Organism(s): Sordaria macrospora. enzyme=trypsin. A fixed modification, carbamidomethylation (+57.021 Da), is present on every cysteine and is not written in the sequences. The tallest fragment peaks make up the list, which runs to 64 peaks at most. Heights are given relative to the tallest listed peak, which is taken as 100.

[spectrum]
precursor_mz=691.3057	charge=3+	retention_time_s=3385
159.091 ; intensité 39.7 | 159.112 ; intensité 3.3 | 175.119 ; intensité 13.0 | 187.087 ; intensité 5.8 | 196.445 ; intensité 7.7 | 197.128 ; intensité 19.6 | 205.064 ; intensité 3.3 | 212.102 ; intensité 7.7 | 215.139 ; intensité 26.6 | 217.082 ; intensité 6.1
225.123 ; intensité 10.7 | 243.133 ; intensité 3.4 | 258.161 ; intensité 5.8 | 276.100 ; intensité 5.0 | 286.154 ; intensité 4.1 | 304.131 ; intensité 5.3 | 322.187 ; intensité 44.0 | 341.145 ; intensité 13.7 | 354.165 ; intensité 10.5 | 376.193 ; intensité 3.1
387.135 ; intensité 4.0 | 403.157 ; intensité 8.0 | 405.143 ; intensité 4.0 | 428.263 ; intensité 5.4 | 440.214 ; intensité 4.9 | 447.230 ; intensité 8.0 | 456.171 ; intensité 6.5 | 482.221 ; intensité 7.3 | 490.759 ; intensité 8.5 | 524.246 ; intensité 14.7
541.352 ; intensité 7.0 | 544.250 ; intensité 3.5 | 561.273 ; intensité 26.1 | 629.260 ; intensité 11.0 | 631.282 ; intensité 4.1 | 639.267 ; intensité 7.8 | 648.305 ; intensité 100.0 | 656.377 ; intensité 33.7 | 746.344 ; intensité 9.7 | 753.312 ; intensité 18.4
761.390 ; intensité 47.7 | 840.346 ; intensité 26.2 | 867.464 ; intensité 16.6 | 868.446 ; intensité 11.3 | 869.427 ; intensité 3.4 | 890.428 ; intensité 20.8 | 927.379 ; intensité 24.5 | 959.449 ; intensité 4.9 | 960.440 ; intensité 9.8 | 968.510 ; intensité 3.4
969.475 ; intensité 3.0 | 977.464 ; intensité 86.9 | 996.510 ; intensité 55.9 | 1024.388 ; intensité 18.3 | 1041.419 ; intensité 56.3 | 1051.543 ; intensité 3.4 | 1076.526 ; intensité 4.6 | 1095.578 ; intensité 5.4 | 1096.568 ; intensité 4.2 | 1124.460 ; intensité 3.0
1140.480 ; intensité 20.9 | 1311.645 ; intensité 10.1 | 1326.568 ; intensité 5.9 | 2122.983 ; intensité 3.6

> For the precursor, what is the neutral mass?
A neutral mass of 2070.895 Da follows from (m/z − 1.00728) × 3.

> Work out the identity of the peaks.
  1041.419 y9
  322.187 y2
  159.091 immonium W
  215.139 a2
  840.346 y7
  927.379 y8
  1140.480 y10
  753.312 y6
  1024.388 y9-NH3
  524.246 y4
  175.119 y1
  629.260 b6-H2O
  225.123 b2-H2O
  354.165 b3-H2O
  746.344 b7
  403.157 int. NSSN
  639.267 y5
  482.221 b5-H2O
  1326.568 y11
  304.131 int. GM[Oxidation]V
  276.100 int. AGM[Oxidation]
  405.143 int. EAGM[Oxidation]
  243.133 b2

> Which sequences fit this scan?
  EIEAGM[Oxidation]VWVNSSNDSDFR: 99%
Likely co-fragmented peptide: KIWLDPNEVSEISNANSR (3+, m/z 691.35): y3 376.193, b3 428.263, y4 447.230, b4 541.352, y5 561.273, y6 648.305, b5 656.377, y7 761.390, b7 867.464, y8 890.428, y9 977.464, b8 996.510, y10 1076.526, b9 1095.578